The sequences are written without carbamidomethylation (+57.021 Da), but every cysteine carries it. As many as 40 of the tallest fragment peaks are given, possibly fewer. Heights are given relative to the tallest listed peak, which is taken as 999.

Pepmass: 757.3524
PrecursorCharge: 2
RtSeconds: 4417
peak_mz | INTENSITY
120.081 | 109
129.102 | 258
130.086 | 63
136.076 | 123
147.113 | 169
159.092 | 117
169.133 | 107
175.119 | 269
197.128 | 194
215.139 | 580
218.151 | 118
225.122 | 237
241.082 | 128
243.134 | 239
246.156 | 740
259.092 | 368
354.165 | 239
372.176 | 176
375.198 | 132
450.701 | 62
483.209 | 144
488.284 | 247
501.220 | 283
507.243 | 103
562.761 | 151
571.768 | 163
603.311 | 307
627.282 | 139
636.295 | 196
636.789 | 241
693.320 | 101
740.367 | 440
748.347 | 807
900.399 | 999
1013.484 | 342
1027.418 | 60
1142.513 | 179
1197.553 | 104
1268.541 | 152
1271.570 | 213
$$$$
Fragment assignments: y1 = 175.119, a2 = 215.139, b2-H2O = 225.122, EE-H2O internal = 241.082, b2 = 243.134, y2 = 246.156, EE internal = 259.092, b3-H2O = 354.165, b3 = 372.176, y3 = 375.198, y7^2+ = 450.701, b4-H2O = 483.209, y4 = 488.284, b4 = 501.220, y8^2+ = 507.243, y9-H2O^2+ = 562.761, y9^2+ = 571.768, y5 = 603.311, y10-H2O^2+ = 627.282, y10^2+ = 636.295, y6 = 740.367, prec-H2O^2+ = 748.347, y7 = 900.399, y8 = 1013.484, y9 = 1142.513, b10 = 1268.541, y10 = 1271.570
Peptide matches:
- ELEEICHDLEAR - high, 99%
Monoisotopic mass: 1512.6879 Da | Cleavages seen: 10 of 11 | Measured neutral mass: 1512.690 Da

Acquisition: The sample analysed here came from Homo sapiens. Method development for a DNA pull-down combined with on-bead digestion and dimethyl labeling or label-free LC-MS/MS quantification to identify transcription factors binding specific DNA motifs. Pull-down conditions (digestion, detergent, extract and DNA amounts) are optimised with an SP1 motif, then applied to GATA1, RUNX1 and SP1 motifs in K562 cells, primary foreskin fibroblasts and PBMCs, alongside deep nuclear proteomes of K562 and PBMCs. Sample details: material: peripheral blood mononuclear cell nuclear extract; treatment: none (nuclear proteome); extract: nuclear extract, FASP digest; method: label-free, SAX fractionation; fraction: SAX pH 4. Fragmentation technique: HCD.